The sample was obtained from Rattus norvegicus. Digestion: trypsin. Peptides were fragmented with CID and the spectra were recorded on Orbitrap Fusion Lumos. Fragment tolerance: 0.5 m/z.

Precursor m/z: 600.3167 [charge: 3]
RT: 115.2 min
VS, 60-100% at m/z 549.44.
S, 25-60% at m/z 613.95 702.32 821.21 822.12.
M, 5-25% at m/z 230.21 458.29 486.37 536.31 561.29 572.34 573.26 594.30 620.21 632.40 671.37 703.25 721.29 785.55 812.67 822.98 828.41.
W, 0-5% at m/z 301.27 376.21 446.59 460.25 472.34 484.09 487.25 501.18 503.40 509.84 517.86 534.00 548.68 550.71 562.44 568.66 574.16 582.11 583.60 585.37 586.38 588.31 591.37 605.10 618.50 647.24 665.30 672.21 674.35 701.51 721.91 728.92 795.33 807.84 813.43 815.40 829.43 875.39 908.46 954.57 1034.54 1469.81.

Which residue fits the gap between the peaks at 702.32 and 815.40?
For a gap of 113.08, the match is leucine or isoleucine (L/I), with residue mass 113.08.

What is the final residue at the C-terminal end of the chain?
The residue is lysine (K).

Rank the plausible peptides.
(+229.16)-IDDEIRYEC(+57.02)K(+229.16)
Confidence: 99%

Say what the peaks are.
549.44 → y6 2+
702.32 → b4
613.95 → y7 2+
573.26 → b3
671.37 → y8 2+
536.31 → y2
458.29 → b2
703.25 → b4 iso1
828.41 → y4
632.40 → b8 2+
574.16 → b3 iso1
728.92 → y9 2+
665.30 → y3
376.21 → y1
674.35 → a4
815.40 → b5
829.43 → y4 iso1

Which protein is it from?
Complement factor H (Cfh, Q91YB6), residues 286 to 295.

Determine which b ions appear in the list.
b2, b3, b4, b5 and b8.

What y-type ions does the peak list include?
y1, y2, y3, y4, y6, y7, y8 and y9.

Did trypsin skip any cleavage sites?
The sequence shows 1: after R6.